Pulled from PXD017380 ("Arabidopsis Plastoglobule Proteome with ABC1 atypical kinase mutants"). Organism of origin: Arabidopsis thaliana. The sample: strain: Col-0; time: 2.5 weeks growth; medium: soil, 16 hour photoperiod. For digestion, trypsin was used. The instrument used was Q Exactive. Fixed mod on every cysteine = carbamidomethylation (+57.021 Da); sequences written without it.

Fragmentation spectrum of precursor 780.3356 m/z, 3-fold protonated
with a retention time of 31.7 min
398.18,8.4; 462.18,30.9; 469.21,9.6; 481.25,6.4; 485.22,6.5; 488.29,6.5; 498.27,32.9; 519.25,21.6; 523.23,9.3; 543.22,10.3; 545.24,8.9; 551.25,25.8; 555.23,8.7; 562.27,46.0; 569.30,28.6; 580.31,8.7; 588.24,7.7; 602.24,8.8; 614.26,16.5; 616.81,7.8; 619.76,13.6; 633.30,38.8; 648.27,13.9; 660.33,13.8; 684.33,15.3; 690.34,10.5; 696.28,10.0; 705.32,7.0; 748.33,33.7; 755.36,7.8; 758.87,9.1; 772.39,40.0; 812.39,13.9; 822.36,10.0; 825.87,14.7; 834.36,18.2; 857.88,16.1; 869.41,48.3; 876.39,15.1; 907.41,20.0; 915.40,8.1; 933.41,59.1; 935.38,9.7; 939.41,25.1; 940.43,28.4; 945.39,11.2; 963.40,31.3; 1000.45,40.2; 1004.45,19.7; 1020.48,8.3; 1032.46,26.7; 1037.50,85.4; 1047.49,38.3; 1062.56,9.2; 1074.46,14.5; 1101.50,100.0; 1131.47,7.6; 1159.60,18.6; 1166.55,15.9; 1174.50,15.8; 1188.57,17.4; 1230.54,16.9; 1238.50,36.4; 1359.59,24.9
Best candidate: M(ox)QWYAFHEEPAGGADAPNGM(ox)K, confident, 99%
Mods: oxidation on M1 and oxidation on M20
Formula: C102H143N27O33S2
Calculated mass: 2337.9783 Da
Error: +2.8 ppm
Bonds covered: 13 of 20
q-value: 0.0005
Measured neutral mass: 2337.985 Da
Stretches of unproven order: M1-Q2, F6-H7, G13-A14, P17-K21
Fragment annotation: 562.27 is y5 | 633.30 is y6 | 748.33 is y7 | 876.39 is y9 | 933.41 is y10 | 1004.45 is y11 | 1101.50 is y12 | 551.25 is y12++ | 1230.54 is y13 | 1359.59 is y14 | 822.36 is y16++ | 857.88 is y17++ | 939.41 is y18++ | 1032.46 is y19++ | 462.18 is b3 | 696.28 is b5 | 555.23 is b8++ | 1238.50 is b9 | 545.24 is y5-NH3 | 569.30 is y6-CH4SO | 684.33 is y7-CH4SO | 812.39 is y9-CH4SO | 869.41 is y10-CH4SO | 915.40 is y10-H2O | 1037.50 is y12-CH4SO | 519.25 is y12-CH4SO++ | 1166.55 is y13-CH4SO | 907.41 is y18-CH4SO++ | 1000.45 is y19-CH4SO++ | 398.18 is b3-CH4SO | 963.40 is b7-NH3 | 1174.50 is b9-CH4SO | 485.22 is internal AFHE | 543.22 is internal FHEE